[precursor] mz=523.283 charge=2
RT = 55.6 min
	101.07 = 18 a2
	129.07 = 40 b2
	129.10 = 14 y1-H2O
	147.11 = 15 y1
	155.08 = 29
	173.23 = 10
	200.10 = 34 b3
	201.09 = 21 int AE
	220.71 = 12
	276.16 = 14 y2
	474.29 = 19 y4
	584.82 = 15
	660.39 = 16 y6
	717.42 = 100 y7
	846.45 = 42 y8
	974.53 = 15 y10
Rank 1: AGAEGSVVVEK (very high)
Share of listed intensity explained: 84%
Bond coverage: 8 of 10
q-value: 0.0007
Termini: one end was not made by the enzyme
Order taken from the database: S6-V7

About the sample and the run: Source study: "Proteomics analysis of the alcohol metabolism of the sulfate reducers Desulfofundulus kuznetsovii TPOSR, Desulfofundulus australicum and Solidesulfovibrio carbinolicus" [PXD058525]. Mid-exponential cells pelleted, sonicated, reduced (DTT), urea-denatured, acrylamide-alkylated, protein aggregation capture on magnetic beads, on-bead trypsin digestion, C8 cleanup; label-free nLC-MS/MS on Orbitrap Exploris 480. Conditions of this sample: organism: Desulfofundulus kuznetsovii; strain: TPOSR; material: cells; genotype: wild type; treatment: electron donor: butanol; dose: 5 mM; medium: sulfate basal medium with cobalt and vitamin B12; time: mid-exponential phase; setting: 55 °C. Proteolysis: trypsin. Fragmentation by HCD; spectra measured on Orbitrap Exploris 480.